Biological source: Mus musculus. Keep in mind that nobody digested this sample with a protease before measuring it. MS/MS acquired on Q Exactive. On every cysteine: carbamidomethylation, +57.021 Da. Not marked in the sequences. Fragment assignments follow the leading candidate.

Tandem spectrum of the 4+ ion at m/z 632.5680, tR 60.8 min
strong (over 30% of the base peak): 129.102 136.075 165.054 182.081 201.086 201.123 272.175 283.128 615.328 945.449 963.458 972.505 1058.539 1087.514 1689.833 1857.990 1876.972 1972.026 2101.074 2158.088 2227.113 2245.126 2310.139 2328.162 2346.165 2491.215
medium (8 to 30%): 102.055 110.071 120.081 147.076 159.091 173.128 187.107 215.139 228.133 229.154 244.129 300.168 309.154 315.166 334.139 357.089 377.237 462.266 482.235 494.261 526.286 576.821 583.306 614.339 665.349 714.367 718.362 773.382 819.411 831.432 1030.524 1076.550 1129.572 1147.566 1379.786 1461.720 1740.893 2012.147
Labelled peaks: b_19-18 = 2227.113, b_18 = 2158.088, b_19 = 2245.126, y_1 = 182.081, imm. Y = 136.075, b_8 = 1087.514, b_20 = 2346.165, b_17 = 2101.074, b_7 = 972.505, b_16 = 1972.026, b_20-18 = 2328.162, y_2 = 283.128, b_15 = 1857.990, imm. E = 102.055, internal SIN = 315.166, imm. W = 159.091
Rank 1: TRRKWEDDLKKNSSINEGSTY [90%]
Elemental formula: C107H171N33O38 | Precursor error: -1.3 ppm | Explained intensity: 41% | Cleavages seen: 8 of 20 | Protein match: Protein phosphatase 1 regulatory subunit 12A (Ppp1r12a, Q9DBR7) | Protein positions: 529-549 | Order not shown by the fragments: T1-D7, L9-I15